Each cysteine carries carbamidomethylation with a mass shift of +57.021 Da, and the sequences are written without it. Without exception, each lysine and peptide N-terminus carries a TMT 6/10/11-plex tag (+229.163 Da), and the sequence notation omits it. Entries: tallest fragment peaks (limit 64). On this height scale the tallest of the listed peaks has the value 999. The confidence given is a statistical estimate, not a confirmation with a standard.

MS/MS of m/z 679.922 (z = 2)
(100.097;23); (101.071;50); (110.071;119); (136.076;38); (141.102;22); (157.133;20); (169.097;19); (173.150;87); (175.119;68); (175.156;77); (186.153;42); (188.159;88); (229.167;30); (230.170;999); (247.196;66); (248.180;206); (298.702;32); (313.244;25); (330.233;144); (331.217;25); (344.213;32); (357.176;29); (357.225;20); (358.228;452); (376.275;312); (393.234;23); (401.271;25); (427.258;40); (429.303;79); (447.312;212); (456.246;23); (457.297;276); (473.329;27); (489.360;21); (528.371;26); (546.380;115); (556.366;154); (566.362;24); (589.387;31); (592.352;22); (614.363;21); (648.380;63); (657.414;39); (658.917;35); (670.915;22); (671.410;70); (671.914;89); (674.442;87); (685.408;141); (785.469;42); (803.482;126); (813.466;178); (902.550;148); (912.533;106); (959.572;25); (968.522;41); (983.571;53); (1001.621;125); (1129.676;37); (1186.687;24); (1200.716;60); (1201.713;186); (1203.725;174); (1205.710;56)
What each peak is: {"376.275": "y1 +K", "447.312": "y2 +A", "546.380": "y3 +V", "674.442": "y4 +Q", "803.482": "y5 +E", "902.550": "y6 +V", "1001.621": "y7 +V", "358.228": "b1 +Q", "457.297": "b2 +V", "556.366": "b3 +V", "685.408": "b4 +E", "813.466": "b5 +Q", "912.533": "b6 +V", "983.571": "b7 +A", "657.414": "y4-NH3", "785.469": "y5-H2O", "330.233": "a1", "429.303": "a2", "528.371": "a3", "670.915": "precursor-H2O^2+", "671.410": "precursor-NH3^2+", "357.176": "int VEQ", "456.246": "int VVEQ", "101.071": "imm(Q)", "230.170": "tag ion", "671.914": "precursor-NH3^2+ iso1"}
Sequences that fit:
#1 QVVEQVAK	secure
Formula: C55[13C]8H109N13[15N]2O17; Calculated monoisotopic mass: 1357.8335 Da; Share of listed intensity explained: 67%; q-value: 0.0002; Observed mass: 1357.829 Da; Residues whose order the peaks leave open: none

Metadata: The sample material stems from Oreochromis niloticus niloticus. Recorded for this sample: fraction: 10. Peptides were produced with trypsin as the protease. Instrument = Q Exactive; fragmentation = HCD.